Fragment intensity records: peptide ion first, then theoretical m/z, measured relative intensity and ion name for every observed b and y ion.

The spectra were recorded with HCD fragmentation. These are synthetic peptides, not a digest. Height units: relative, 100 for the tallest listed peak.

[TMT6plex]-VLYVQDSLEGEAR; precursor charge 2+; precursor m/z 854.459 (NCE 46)
175.1190	63	y1
246.1561	63	y2
329.2386	100	b1
375.1987	2	y3
432.2201	34	y4
442.3227	68	b2
561.2627	5	y5
605.3860	59	b3
674.3468	5	y6
704.4544	20	b4
761.3788	37	y7
832.5130	5	b5
876.4058	4	y8
947.5400	12	b6
1004.4644	3	y9
1034.5720	3	b7
1103.5327	3	y10
1266.5961	3	y11
1379.6802	3	y12

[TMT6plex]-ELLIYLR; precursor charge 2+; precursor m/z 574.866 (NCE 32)
175.1190	100	y1
288.2030	5	y2
359.2128	28	b1
451.2664	7	y3
472.2969	21	b2
564.3504	9	y4
585.3809	53	b3
677.4344	15	y5
698.4650	92	b4
790.5186	30	y6
861.5283	79	b5
974.6124	33	b6

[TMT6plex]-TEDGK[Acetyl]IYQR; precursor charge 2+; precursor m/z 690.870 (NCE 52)
175.1190	100	y1
303.1775	16	y2
331.2179	30	b1
460.2605	22	b2
466.2408	16	y3
575.2874	81	b3
579.3250	9	y4
632.3089	34	b4
802.4144	44	b5
806.4519	39	y6
915.4985	2	b6
921.4789	4	y7
1050.5215	2	y8

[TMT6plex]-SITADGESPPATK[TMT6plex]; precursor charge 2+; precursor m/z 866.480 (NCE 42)
317.2022	100	b1
376.2757	47	y1
430.2863	46	b2
477.3234	38	y2
531.3340	38	b3
548.3605	11	y3
601.3167	1	y10^2
602.3711	15	b4
645.4133	41	y4
717.3980	49	b5
742.4661	68	y5
774.4195	14	b6
829.4981	14	y6
903.4621	24	b7
958.5406	1	y7
990.4941	15	b8
1015.5621	8	y8
1087.5469	1	b9
1130.5891	2	y9
1201.6262	2	y10
1302.6738	1	y11

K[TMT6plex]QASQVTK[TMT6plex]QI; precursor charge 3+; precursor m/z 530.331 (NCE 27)
132.1019	3	y1
243.6655	13	b2^2
260.1605	21	y2
279.1841	31	b3^2
322.7001	19	b4^2
386.7294	31	b5^2
409.2709	10	y5^2
436.2636	51	b6^2
473.3002	5	y6^2
486.3238	45	b2
486.7874	17	b7^2
516.8162	5	y7^2
557.3608	28	b3
617.4184	33	y3
644.3929	20	b4
665.4164	86	b8^2
718.4661	100	y4
729.4457	5	b9^2
772.4515	27	b5
817.5345	41	y5
871.5199	8	b6
945.5930	12	y6